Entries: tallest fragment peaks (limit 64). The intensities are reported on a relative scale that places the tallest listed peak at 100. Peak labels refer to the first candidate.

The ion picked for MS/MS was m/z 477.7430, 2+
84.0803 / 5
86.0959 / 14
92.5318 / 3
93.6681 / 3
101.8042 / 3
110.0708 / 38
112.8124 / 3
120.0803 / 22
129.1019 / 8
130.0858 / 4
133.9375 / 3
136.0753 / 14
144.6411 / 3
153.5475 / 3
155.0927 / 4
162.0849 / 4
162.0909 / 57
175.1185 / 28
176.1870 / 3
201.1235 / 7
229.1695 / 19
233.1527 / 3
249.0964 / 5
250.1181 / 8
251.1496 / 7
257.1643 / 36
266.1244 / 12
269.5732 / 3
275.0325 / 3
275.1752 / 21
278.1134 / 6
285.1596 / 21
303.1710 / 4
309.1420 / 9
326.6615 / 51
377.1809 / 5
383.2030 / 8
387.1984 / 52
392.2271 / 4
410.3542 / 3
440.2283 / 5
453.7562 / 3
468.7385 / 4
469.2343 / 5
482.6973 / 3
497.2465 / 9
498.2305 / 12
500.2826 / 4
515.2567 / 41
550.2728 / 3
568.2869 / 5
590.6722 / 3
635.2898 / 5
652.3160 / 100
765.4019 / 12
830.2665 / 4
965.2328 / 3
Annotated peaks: 86.0959 = imm. L/I, 110.0708 = imm. H, 120.0803 = imm. F, 162.0909 = a1, 175.1185 = y1, 251.1496 = int LH, 266.1244 = int HQ, 275.1752 = a2, 285.1596 = b2-H2O, 303.1710 = b2, 326.6615 = y5 2+, 383.2030 = y6 2+, 387.1984 = y3, 440.2283 = b3, 468.7385 = p-H2O 2+, 469.2343 = p-NH3 2+, 497.2465 = y4-H2O, 498.2305 = y4-NH3, 515.2567 = y4, 550.2728 = b4-H2O, 568.2869 = b4, 635.2898 = y5-NH3, 652.3160 = y5, 765.4019 = y6
Candidate peptides:
- [Acetyl]-FLHQPDR (0.85)
Molecular formula: C43H63N13O12
Mass error: -0.5 ppm
Cleavages seen: 5 of 6
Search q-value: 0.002
Protein: Small ribosomal subunit protein uS4 (rpsD, A0A0H5BM77)
Protein positions: 177-183

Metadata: Derived from Prevotella intermedia ATCC 25611 = DSM 20706. Conditions of this sample: strain: ATCC 25611. The peptides result from digestion with trypsin. Instrument: Orbitrap Fusion Lumos.